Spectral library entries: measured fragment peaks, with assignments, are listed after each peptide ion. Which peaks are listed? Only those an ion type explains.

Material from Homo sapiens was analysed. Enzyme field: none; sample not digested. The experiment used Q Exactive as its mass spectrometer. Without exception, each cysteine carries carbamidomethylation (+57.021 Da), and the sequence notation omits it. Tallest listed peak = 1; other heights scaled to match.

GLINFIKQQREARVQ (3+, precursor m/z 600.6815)
	102.055=0.022 immonium E
	120.081=0.043 immonium F
	143.118=0.099 a2
	171.113=0.049 b2
	228.134=0.030 y2-H2O
	229.118=0.011 y2-NH3
	284.196=0.019 b3
	341.217=0.010 int. LIN
	375.201=0.012 int. INF
	473.283=0.016 y4
	619.848=0.019 y10-NH3 2+
	997.507=0.013 y8-NH3
	1014.541=0.046 y8
	1142.637=0.138 y9
	1255.720=0.210 y10
	1402.789=0.316 y11
	1499.806=0.281 y12-NH3
	1516.830=0.958 y12
	1612.888=0.148 y13-NH3
	1629.915=0.535 y13
	1742.994=0.026 y14
	1800.019=1.000 precursor
P(correct): 99%